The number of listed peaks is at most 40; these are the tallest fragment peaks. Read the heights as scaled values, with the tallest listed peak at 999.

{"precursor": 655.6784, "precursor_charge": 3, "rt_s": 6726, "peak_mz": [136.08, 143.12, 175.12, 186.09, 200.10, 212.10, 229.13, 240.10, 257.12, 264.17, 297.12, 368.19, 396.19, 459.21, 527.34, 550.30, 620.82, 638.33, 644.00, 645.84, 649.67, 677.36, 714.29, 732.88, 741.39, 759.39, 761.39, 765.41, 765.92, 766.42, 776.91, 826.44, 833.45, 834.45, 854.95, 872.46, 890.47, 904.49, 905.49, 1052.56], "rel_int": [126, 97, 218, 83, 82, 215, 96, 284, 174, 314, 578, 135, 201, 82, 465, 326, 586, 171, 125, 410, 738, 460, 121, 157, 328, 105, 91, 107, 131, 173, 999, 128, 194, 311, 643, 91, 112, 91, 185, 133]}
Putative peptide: [Carbamidomethyl]-QAGVAQLPEATEADPVRR
Probability: 55%
Precursor neutral mass: 1964.013 Da
Annotated peaks:
175.12	y1
527.34	y4
264.17	y4^2+
620.82	y11^2+
677.36	y12^2+
741.39	y13^2+
776.91	y14^2+
826.44	y15^2+
854.95	y16^2+
890.47	y17^2+
186.09	b1
257.12	b2
732.88	y13-17^2+
240.10	b2-17
297.12	b3-17
396.19	b4-17
229.13	a2
649.67	precursor-18^3+
200.10	internal AQ

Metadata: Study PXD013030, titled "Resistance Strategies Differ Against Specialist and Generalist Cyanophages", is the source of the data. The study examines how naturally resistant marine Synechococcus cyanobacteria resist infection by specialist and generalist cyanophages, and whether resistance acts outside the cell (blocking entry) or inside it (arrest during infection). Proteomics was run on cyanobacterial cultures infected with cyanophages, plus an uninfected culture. Sample details: organism: Synechococcus; treatment: cyanophage infection. Protease for the digest: trypsin. Fragment spectra were generated by HCD and measured on Q Exactive.